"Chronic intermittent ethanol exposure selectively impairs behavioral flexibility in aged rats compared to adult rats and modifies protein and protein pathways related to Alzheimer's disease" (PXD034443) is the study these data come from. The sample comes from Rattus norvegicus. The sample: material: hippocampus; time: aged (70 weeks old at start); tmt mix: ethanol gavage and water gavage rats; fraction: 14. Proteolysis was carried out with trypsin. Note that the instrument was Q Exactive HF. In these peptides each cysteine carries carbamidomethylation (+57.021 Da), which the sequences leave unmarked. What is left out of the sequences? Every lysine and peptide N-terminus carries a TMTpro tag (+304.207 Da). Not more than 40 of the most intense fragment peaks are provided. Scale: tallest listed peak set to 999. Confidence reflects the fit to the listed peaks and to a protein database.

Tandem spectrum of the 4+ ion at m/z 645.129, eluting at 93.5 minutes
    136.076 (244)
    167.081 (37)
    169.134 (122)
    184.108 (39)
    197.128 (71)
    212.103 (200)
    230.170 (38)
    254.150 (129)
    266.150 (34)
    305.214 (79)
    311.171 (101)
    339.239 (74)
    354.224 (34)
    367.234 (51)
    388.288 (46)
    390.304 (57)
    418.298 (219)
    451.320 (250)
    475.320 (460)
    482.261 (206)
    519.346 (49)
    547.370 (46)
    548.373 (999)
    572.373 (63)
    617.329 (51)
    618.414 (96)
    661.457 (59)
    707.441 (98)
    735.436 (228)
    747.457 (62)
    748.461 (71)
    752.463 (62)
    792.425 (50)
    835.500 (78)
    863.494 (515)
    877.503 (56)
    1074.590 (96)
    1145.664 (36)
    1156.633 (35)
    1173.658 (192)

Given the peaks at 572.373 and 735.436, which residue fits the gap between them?
For a gap of 163.063, the match is tyrosine (Y), with residue mass 163.063.

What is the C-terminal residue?
The residue is lysine (K).

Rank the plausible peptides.
IGPYQPNVPVGIDYVIPK
Estimated confidence: 99%

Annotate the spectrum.
m/z 136.076: imm Y
m/z 169.134: int. VP-28
m/z 184.108: int. PN-28
m/z 197.128: int. VP
m/z 212.103: int. PN
m/z 254.150: int. PVG
m/z 305.214: intact tag
m/z 311.171: int. PNV
m/z 367.234: int. PVGI
m/z 390.304: a1
m/z 418.298: b1
m/z 451.320: y1
m/z 475.320: b2
m/z 482.261: int. PVGID
m/z 548.373: y2
m/z 572.373: b3
m/z 661.457: y3
m/z 707.441: a4
m/z 735.436: b4
m/z 752.463: y11^2
m/z 835.500: a5
m/z 863.494: b5
m/z 1074.590: b7
m/z 1145.664: a8
m/z 1156.633: b8-17
m/z 1173.658: b8

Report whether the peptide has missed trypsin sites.
None present.

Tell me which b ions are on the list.
b1, b2, b3, b4, b5, b7 and b8.

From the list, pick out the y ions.
y1, y2, y3 and y11.